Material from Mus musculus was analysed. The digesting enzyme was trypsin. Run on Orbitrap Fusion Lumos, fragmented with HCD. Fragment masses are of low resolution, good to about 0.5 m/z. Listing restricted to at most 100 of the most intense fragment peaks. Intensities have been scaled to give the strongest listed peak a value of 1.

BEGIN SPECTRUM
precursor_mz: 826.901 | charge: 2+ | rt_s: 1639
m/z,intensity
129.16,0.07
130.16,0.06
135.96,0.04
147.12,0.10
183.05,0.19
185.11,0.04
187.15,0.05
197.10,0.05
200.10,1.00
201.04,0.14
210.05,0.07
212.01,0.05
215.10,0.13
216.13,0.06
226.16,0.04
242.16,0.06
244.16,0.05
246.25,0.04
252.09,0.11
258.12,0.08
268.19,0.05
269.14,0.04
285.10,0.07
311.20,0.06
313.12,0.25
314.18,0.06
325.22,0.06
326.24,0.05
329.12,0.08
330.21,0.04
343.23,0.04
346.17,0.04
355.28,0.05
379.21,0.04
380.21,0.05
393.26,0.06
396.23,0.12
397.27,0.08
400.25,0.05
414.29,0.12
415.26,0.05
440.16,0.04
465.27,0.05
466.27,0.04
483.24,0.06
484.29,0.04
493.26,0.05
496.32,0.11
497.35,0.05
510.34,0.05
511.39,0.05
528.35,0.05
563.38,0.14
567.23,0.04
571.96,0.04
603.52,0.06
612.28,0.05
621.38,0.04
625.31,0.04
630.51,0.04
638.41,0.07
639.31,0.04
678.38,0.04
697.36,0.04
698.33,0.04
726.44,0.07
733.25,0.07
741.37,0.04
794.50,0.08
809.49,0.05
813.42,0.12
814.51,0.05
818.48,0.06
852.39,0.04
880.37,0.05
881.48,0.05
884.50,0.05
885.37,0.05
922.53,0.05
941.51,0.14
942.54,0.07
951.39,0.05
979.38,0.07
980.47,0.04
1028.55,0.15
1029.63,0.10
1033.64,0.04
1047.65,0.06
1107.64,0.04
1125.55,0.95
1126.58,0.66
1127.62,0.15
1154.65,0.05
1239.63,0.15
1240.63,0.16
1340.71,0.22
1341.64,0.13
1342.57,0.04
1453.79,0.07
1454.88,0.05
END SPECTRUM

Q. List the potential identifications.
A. AQITNPSGASTECFVK
Estimated probability: 99%

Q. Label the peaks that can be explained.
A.
mz,ion
147.12,y1
246.25,y2
393.26,y3
496.32,y4
726.44,y6
813.42,y7
884.50,y8
941.51,y9
1125.55,y11
563.38,y11++
1239.63,y12
1340.71,y13
1453.79,y14
200.10,b2
313.12,b3
414.29,b4
528.35,b5
129.16,y1-H2O
1107.64,y11-H2O
183.05,b2-NH3
396.23,b4-H2O
510.34,b5-H2O
511.39,b5-NH3
1028.55,y10 or b11
814.51,y7 13C
942.54,y9 13C
1126.58,y11 13C
1341.64,y13 13C
1454.88,y14 13C

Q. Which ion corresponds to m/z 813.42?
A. m/z 813.42 corresponds to y7, i.e. the last 7 residues (STECFVK), charge 1+.

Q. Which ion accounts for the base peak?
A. At m/z 200.10 the ion is b2, which denotes the first 2 residues (AQ), charge 1+.

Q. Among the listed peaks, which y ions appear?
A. y1, y2, y3, y4, y6, y7, y8, y9, y11, y12, y13 and y14.